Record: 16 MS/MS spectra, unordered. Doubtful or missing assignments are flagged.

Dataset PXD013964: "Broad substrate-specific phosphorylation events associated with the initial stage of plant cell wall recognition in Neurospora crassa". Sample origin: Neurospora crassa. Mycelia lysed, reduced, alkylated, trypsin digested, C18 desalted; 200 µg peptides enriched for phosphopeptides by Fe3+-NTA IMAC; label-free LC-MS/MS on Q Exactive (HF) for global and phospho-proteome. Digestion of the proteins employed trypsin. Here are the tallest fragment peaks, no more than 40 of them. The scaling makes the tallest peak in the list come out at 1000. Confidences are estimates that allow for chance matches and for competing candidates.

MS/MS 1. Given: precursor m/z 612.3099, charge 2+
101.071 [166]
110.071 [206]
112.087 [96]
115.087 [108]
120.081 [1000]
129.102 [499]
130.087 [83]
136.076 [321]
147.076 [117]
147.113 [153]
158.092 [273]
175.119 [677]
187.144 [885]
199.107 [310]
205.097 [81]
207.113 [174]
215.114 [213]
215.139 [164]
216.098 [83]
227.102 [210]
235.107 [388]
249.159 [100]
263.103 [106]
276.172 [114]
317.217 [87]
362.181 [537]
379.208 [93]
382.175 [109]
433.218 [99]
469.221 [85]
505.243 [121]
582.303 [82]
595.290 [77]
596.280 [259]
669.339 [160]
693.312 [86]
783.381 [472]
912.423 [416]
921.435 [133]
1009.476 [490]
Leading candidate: TLPENSLYMR (firm, 99%)
Modified residues: none | Molecular formula: C53H86N14O17S | Cleavages seen: 7 of 9
Fragment annotation: 175.119 = y1, 469.221 = y3, 582.303 = y4, 669.339 = y5, 783.381 = y6, 912.423 = y7, 1009.476 = y8, 505.243 = y8++, 215.139 = b2, 158.092 = y1-NH3, 187.144 = a2, 199.107 = int(PE-CO), 227.102 = int(PE), 112.087 = imm(R-NH3), 136.076 = imm(Y)

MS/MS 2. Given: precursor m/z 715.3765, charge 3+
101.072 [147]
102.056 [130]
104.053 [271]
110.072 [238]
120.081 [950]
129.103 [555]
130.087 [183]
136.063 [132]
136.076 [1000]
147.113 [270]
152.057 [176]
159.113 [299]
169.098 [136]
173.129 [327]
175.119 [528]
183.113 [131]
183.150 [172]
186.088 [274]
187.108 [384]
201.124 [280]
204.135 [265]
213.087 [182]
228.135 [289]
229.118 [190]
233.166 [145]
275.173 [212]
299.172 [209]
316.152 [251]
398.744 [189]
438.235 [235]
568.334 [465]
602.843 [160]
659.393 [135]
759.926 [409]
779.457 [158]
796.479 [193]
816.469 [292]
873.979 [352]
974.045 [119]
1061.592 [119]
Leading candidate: VSIDLSNLS[Phospho]PIEPLAPSRR (firm, 99%)
Modified residues: phosphorylation on S9 | Molecular formula: C90H155N26O32P | Cleavages seen: 4 of 18
Fragment annotation: 175.119 = y1, 796.479 = y7, 398.744 = y7++, 568.334 = y10++, 187.108 = b2, 779.457 = y7-NH3, 602.843 = y11-H3PO4++, 659.393 = y12-H3PO4++, 759.926 = y14-H3PO4++, 816.469 = y15-H3PO4++, 873.979 = y16-H3PO4++, 974.045 = y18-H3PO4++, 169.098 = b2-H2O, 159.113 = a2, 316.152 = int(SID), 102.056 = imm(E)

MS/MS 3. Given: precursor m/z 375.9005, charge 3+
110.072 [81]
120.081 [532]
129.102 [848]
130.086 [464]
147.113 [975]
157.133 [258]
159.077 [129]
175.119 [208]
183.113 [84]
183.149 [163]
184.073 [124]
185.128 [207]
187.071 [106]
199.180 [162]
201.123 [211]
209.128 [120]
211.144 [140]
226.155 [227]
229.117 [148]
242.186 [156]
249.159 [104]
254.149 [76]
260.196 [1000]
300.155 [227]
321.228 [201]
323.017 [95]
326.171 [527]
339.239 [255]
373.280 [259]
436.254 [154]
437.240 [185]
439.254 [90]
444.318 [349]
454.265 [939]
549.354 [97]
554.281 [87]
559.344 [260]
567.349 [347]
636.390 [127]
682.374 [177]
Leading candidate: GTVVDIPALIK (firm, 99%)
Modified residues: none | Molecular formula: C52H92N12O15 | Cleavages seen: 5 of 10
Fragment annotation: 147.113 = y1, 260.196 = y2, 373.280 = y3, 444.318 = y4, 159.077 = b2, 682.374 = b7, 129.102 = y1-H2O, 130.086 = y1-NH3, 242.186 = y2-H2O, 326.171 = int(DIP)

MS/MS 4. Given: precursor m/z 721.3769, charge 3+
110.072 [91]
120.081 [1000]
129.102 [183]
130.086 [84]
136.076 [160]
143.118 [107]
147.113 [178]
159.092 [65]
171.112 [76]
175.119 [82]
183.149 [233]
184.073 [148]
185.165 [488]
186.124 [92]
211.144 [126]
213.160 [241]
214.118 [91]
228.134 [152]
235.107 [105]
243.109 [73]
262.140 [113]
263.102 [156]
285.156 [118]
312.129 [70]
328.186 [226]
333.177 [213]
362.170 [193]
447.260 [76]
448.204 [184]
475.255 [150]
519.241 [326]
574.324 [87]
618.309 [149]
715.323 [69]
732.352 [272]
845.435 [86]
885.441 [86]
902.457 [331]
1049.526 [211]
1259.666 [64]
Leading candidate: LVDFVQNSPLFGLNVADADK (firm, 99%)
Modified residues: none | Molecular formula: C98H152N24O31 | Cleavages seen: 15 of 19
Fragment annotation: 147.113 = y1, 262.140 = y2, 333.177 = y3, 448.204 = y4, 519.241 = y5, 618.309 = y6, 732.352 = y7, 845.435 = y8, 902.457 = y9, 1049.526 = y10, 1259.666 = y12, 213.160 = b2, 328.186 = b3, 475.255 = b4, 574.324 = b5, 129.102 = y1-H2O, 130.086 = y1-NH3, 715.323 = y7-NH3, 885.441 = b8-H2O, 185.165 = a2, 447.260 = a4, 143.118 = int(GL-CO), 171.112 = int(GL), 183.149 = int(PL-CO), 186.124 = int(NV-CO), 211.144 = int(PL), 214.118 = int(NV), 228.134 = int(VQ), 235.107 = int(DF-CO), 243.109 = int(QN), 263.102 = int(DF), 285.156 = int(GLN), 362.170 = int(VDF), 120.081 = imm(F)

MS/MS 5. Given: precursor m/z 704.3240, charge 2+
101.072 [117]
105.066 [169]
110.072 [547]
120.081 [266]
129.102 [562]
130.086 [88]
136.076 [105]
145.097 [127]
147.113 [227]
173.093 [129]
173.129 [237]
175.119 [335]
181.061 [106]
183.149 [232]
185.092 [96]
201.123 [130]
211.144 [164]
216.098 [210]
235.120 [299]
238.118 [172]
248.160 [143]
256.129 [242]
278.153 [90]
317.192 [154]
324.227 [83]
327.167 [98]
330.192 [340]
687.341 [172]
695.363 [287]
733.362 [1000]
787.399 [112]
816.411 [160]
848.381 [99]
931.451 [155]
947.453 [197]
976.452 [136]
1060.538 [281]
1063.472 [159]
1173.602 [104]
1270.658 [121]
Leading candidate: ATTASGADPFGDAAR (good, 90%)
Modified residues: none | Molecular formula: C58H90N18O23 | Cleavages seen: 7 of 14
Fragment annotation: 175.119 = y1, 317.192 = y3, 733.362 = y7, 848.381 = y8, 1063.472 = y11, 173.093 = b2, 976.452 = b11, 256.129 = b3-H2O, 327.167 = b4-H2O, 145.097 = a2, 216.098 = int(ASG), 120.081 = imm(F)

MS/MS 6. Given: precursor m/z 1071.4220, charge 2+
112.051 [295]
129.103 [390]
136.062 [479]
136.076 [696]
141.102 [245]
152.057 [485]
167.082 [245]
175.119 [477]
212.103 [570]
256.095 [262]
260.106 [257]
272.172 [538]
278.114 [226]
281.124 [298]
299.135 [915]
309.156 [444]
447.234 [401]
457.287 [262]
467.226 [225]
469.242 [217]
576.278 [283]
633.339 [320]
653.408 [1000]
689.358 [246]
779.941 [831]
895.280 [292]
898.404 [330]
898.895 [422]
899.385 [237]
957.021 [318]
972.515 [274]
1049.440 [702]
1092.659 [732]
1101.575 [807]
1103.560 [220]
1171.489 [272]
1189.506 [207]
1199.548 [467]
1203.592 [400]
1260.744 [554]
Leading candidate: LSYNPS[Phospho]LSS[Phospho]DNDIEGNTR (speculative, 25%) or LS[Phospho]YNPSLSS[Phospho]DNDIEGNTR (speculative, 20%) or LSYNPS[Phospho]LS[Phospho]SDNDIEGNTR (speculative, 15%) or LS[Phospho]YNPSLS[Phospho]SDNDIEGNTR (speculative, 15%)
Positional isomers that this scan does not fully resolve.
Fragment annotation for the leading candidate: 175.119 = y1, 447.234 = y4, 576.278 = y5, 689.358 = y6, 1189.506 = y11-H3PO4, 136.076 = imm(Y)

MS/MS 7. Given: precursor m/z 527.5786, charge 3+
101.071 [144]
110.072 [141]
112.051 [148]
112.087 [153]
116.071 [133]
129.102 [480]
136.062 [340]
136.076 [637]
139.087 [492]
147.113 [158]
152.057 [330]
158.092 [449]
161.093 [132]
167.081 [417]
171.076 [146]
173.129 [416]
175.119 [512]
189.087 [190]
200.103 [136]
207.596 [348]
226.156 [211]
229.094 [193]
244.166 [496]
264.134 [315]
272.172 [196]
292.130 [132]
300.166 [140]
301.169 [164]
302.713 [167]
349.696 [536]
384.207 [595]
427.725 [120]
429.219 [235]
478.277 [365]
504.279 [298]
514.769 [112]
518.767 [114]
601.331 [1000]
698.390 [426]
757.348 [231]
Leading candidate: NAVST[Phospho]PKVESDEPK (speculative, 25%) or NAVS[Phospho]TPKVESDEPK (speculative, 25%) or NAVSTPKVES[Phospho]DEPK (speculative, 5%)
Positional isomers that this scan does not fully resolve.
Fragment annotation for the leading candidate: 147.113 = y1, 244.166 = y2, 514.769 = y9++, 129.102 = y1-H2O, 226.156 = y2-H2O, 158.092 = a2

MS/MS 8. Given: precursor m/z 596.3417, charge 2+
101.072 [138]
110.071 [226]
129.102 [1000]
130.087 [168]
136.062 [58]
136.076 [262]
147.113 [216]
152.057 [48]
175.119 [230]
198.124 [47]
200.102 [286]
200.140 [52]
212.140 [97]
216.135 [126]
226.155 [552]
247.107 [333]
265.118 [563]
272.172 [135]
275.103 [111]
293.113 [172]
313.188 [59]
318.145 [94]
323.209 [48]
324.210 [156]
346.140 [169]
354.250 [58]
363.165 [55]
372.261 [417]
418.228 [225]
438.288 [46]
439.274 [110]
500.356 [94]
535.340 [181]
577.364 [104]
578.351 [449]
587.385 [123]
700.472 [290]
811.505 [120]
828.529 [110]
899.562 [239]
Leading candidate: EYAQLSKPKK (firm, 99%)
Modified residues: none | Molecular formula: C54H90N14O16 | Cleavages seen: 7 of 9
Fragment annotation: 147.113 = y1, 372.261 = y3, 500.356 = y4, 587.385 = y5, 700.472 = y6, 828.529 = y7, 899.562 = y8, 293.113 = b2, 129.102 = y1-H2O, 130.087 = y1-NH3, 354.250 = y3-H2O, 811.505 = y7-NH3, 275.103 = b2-H2O, 346.140 = b3-H2O, 265.118 = a2, 313.188 = int(AQL), 363.165 = int(YAQ), 101.072 = imm(Q), 136.076 = imm(Y)

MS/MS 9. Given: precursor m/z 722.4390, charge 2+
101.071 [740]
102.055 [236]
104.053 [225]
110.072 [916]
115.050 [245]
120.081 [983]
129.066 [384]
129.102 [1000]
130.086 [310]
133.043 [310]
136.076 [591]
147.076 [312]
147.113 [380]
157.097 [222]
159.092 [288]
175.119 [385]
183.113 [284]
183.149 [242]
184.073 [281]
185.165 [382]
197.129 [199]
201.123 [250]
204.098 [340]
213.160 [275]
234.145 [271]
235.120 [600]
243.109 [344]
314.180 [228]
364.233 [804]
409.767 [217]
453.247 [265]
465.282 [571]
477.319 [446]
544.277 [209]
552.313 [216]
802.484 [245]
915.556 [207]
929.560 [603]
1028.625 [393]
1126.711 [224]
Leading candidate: LIHIPLNQVLVGGA (good, 90%)
Modified residues: none | Molecular formula: C67H114N18O17 | Cleavages seen: 6 of 13
Fragment annotation: 147.076 = y2, 204.098 = y3, 364.233 = b3, 477.319 = b4, 929.560 = b8, 465.282 = b8++, 1028.625 = b9, 129.066 = y2-H2O, 453.247 = int(PLNQ), 552.313 = int(PLNQV), 101.071 = imm(Q), 110.072 = imm(H)

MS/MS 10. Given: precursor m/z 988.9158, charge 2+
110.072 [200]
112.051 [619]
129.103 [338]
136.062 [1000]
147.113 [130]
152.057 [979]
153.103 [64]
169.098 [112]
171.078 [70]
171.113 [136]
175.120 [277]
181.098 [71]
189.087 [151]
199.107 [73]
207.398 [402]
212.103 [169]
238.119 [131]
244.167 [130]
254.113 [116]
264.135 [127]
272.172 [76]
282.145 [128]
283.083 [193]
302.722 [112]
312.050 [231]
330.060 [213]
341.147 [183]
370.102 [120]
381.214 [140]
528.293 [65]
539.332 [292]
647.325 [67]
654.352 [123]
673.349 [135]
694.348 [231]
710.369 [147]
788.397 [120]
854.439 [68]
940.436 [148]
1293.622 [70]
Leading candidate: STT[Phospho]PTPNEVEAGGAAS[Phospho]SLK (speculative, 25%) or STT[Phospho]PTPNEVEAGGAASS[Phospho]LK (speculative, 15%)
Positional isomers that this scan does not fully resolve.
Fragment annotation for the leading candidate: 147.113 = y1, 189.087 = b2, 370.102 = b3, 129.103 = y1-H2O, 171.078 = b2-H2O

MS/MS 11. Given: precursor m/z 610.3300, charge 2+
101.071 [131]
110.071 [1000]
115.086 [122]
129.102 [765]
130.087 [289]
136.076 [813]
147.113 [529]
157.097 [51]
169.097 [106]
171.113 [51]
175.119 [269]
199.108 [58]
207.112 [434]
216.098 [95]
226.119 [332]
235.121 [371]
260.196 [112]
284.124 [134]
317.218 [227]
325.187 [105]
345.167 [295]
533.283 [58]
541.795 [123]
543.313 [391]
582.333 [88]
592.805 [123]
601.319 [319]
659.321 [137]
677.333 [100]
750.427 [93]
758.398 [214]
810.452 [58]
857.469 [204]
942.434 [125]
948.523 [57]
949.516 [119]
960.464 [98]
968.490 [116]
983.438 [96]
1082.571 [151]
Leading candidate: HPQVSQPEGLK (good, 90%)
Modified residues: none | Molecular formula: C53H86N16O17 | Cleavages seen: 8 of 10
Fragment annotation: 147.113 = y1, 260.196 = y2, 317.218 = y3, 543.313 = y5, 758.398 = y7, 857.469 = y8, 1082.571 = y10, 541.795 = y10++, 235.121 = b2, 677.333 = b6, 960.464 = b9, 129.102 = y1-H2O, 130.087 = y1-NH3, 968.490 = y9-NH3, 533.283 = y10-NH3++, 345.167 = b3-H2O, 659.321 = b6-H2O, 942.434 = b9-H2O, 601.319 = prec-H2O++, 171.113 = int(GL), 216.098 = int(SQ), 226.119 = int(PQ), 284.124 = int(PEG), 325.187 = int(PQV), 101.071 = imm(Q), 110.071 = imm(H)

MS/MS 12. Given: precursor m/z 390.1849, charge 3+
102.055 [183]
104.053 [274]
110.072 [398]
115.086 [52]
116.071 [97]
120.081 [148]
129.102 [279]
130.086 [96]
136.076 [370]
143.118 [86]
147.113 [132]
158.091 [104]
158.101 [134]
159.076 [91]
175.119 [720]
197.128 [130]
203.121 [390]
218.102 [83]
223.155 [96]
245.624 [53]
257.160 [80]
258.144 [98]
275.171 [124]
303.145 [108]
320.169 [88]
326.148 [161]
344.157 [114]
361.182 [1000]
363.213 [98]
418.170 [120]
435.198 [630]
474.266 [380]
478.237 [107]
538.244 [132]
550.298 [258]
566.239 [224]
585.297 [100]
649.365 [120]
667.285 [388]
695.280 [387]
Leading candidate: YRDMEIGER (firm, 99%)
Modified residues: none | Molecular formula: C48H77N15O17S | Cleavages seen: 6 of 8
Fragment annotation: 175.119 = y1, 361.182 = y3, 474.266 = y4, 320.169 = b2, 435.198 = b3, 218.102 = b3++, 566.239 = b4, 695.280 = b5, 158.091 = y1-NH3, 344.157 = y3-NH3, 585.297 = y5-H2O, 303.145 = b2-NH3, 418.170 = b3-NH3, 538.244 = a4, 667.285 = a5, 102.055 = imm(E), 104.053 = imm(M), 136.076 = imm(Y)

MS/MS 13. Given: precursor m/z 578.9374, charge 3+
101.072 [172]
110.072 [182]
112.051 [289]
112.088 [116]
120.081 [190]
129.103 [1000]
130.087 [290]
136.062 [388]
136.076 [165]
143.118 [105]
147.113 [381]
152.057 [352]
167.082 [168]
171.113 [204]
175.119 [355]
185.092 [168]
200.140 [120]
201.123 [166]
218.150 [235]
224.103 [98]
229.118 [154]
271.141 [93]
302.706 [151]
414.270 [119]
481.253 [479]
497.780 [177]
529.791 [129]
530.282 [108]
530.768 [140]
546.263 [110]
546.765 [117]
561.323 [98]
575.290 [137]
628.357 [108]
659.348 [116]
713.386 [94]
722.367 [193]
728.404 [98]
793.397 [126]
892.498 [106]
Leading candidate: LGNSFKPS[Phospho]RSS[Phospho]PVAK (speculative, 35%) or LGNSFKPSRS[Phospho]S[Phospho]PVAK (speculative, 25%) or LGNSFKPS[Phospho]RS[Phospho]SPVAK (speculative, 10%) or LGNS[Phospho]FKPSRSS[Phospho]PVAK (speculative, 10%)
Positional isomers that this scan does not fully resolve.
Fragment annotation for the leading candidate: 147.113 = y1, 218.150 = y2, 414.270 = y4, 171.113 = b2, 129.103 = y1-H2O, 130.087 = y1-NH3, 200.140 = y2-H2O, 201.123 = y2-NH3, 143.118 = a2, 112.088 = imm(R-NH3), 120.081 = imm(F)

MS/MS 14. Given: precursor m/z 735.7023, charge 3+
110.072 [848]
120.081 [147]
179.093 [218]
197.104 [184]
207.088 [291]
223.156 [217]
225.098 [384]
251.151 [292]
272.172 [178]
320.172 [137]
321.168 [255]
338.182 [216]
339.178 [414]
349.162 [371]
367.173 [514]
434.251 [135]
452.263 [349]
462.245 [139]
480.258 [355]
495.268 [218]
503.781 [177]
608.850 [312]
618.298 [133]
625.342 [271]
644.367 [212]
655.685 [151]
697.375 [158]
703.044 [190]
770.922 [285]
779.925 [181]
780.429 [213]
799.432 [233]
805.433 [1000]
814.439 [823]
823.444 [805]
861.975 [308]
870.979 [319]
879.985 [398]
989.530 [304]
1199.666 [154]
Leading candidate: AASHLSS[Phospho]PSAPLPQRPQQPR (tentative, 40%) or AASHLSSPS[Phospho]APLPQRPQQPR (speculative, 30%) or AASHLS[Phospho]SPSAPLPQRPQQPR (speculative, 15%)
Positional isomers that this scan does not fully resolve.
Fragment annotation for the leading candidate: 272.172 = y2, 625.342 = y5, 503.781 = y8++, 608.850 = y10++, 644.367 = y11++, 367.173 = b4, 480.258 = b5, 989.530 = y8-NH3, 495.268 = y8-NH3++, 1199.666 = y10-NH3, 770.922 = y14-H3PO4++, 814.439 = y15-H3PO4++, 870.979 = y16-H3PO4++, 349.162 = b4-H2O, 462.245 = b5-H2O, 339.178 = a4, 452.263 = a5, 703.044 = prec-H3PO4+++, 197.104 = int(SH-CO), 207.088 = int(SH-H2O), 223.156 = int(HL-CO), 225.098 = int(SH), 251.151 = int(HL), 320.172 = int(SHL-H2O), 338.182 = int(SHL), 110.072 = imm(H)

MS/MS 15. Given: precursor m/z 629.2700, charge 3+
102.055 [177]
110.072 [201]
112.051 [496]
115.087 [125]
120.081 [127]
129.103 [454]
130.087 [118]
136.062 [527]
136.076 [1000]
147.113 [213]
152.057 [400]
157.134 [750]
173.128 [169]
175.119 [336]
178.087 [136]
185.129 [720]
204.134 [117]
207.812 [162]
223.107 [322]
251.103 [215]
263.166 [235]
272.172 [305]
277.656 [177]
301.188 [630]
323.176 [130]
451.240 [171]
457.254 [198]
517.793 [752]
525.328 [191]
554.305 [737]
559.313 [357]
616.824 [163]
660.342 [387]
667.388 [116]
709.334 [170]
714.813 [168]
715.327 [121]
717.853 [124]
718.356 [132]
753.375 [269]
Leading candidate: LAADSDT[Phospho]PTELS[Phospho]PRPR (tentative, 50%) or LAADS[Phospho]DTPTELS[Phospho]PRPR (speculative, 30%)
Positional isomers that this scan does not fully resolve.
Fragment annotation for the leading candidate: 175.119 = y1, 272.172 = y2, 525.328 = y4, 263.166 = y4++, 185.129 = b2, 517.793 = y9-H3PO4++, 709.334 = y12-H3PO4++, 157.134 = a2, 102.055 = imm(E)

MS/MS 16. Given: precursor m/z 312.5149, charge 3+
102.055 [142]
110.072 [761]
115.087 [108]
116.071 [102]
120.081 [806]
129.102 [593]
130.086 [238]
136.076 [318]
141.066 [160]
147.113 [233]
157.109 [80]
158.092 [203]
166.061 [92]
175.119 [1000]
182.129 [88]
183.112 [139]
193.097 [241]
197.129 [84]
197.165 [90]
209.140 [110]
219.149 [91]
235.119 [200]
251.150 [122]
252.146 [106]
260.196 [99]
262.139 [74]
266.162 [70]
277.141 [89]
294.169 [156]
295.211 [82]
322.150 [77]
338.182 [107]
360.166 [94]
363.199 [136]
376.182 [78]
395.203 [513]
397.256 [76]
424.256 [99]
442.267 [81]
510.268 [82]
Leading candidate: KALEVGYR (firm, 99%)
Modified residues: none | Molecular formula: C42H70N12O12 | Cleavages seen: 4 of 7
Fragment annotation: 175.119 = y1, 338.182 = y2, 395.203 = y3, 442.267 = b4, 157.109 = y1-H2O, 158.092 = y1-NH3, 182.129 = b2-H2O, 183.112 = b2-NH3, 295.211 = b3-H2O, 424.256 = b4-H2O, 102.055 = imm(E), 136.076 = imm(Y)